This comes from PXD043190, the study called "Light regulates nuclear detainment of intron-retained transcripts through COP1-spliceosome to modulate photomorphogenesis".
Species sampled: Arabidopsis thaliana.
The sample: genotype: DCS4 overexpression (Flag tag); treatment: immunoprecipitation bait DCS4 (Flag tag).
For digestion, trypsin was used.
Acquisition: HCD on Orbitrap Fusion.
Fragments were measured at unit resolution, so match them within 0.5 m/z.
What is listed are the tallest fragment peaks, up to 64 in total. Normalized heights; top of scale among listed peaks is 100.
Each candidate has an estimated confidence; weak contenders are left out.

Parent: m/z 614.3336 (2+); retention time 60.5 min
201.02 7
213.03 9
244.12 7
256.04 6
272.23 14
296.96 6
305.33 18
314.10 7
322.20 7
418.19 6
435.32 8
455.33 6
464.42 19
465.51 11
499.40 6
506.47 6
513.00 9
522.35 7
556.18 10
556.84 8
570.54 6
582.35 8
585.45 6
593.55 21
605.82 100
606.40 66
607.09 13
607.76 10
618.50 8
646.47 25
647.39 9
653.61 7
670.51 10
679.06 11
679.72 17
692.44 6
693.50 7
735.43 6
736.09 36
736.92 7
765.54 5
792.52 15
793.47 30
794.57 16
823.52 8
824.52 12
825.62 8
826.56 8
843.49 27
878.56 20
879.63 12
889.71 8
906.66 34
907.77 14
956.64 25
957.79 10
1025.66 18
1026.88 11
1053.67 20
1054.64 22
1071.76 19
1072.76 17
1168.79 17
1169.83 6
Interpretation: RDLNFFIFR
Probability correct: 0.99
Alternative assignments: -
Theoretical neutral mass: 1226.6560 Da
Error: -2.8 ppm
Matched intensity: 49%
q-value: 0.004
Measured neutral mass: 1226.653 Da
Residues the ladder does not order: none
Ions assigned: parent-H2O(2+) (605.82), b7 (906.66), b6 (793.47), y6 (843.49), y7 (956.64), b5 (646.47), y8-NH3 (1054.64), a7 (878.56), b8 (1053.67), y8 (1071.76), a8 (1025.66), y2-NH3 (305.33), b6 13C (794.57), b7 13C (907.77), b2 (272.23), y7 13C (957.79), b5 13C (647.39), y4 (582.35), y3 (435.32), y2 (322.20), a2 (244.12), b4 (499.40), a6 (765.54)